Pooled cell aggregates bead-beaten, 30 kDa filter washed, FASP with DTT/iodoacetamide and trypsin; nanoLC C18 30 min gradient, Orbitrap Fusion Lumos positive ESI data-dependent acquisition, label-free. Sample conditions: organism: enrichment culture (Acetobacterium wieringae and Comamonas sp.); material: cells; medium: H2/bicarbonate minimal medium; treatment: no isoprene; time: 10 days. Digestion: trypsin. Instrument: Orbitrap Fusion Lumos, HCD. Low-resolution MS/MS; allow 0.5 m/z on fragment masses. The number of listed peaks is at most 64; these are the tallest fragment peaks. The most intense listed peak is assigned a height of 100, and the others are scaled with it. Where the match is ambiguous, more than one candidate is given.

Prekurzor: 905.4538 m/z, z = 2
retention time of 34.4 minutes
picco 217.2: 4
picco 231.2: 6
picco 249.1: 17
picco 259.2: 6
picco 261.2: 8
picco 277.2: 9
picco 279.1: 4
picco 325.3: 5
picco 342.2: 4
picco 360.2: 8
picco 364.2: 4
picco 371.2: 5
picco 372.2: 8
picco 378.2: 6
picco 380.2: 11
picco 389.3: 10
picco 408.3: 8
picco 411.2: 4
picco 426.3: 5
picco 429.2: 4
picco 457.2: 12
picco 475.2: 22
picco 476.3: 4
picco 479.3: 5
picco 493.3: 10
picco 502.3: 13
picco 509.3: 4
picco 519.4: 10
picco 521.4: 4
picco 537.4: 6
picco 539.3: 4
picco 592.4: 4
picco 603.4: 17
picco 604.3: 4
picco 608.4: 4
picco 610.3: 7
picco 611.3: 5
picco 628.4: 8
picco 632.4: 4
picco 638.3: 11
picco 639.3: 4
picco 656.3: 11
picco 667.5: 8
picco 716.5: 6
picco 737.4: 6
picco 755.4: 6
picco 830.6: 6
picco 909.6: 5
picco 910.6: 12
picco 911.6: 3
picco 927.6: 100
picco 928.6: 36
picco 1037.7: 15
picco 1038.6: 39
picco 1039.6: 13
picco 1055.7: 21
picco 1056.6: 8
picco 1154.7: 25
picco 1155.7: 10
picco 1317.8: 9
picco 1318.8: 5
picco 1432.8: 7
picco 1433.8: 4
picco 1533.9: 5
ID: EFTDYVQPNLTLQNK, probability 99%
Share of listed intensity explained: 80%
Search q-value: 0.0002
Identified fragments: 261.2 y2 | 389.3 y3 | 502.3 y4 | 603.4 y5 | 716.5 y6 | 830.6 y7 | 927.6 y8 | 1055.7 y9 | 1154.7 y10 | 1317.8 y11 | 1432.8 y12 | 1533.9 y13 | 277.2 b2 | 378.2 b3 | 493.3 b4 | 656.3 b5 | 755.4 b6 | 371.2 y3-18 | 372.2 y3-17 | 909.6 y8-18 | 910.6 y8-17 | 1037.7 y9-18 | 1038.6 y9-17 | 519.4 y9-18(2+) | 259.2 b2-18 | 360.2 b3-18 | 475.2 b4-18 | 638.3 b5-18 | 737.4 b6-18 | 249.1 a2 | 628.4 a5 | 604.3 y5 M+1 | 911.6 y8-17 M+1 | 928.6 y8 M+1 | 1039.6 y9-17 M+1 | 1056.6 y9 M+1 | 1155.7 y10 M+1 | 1318.8 y11 M+1 | 1433.8 y12 M+1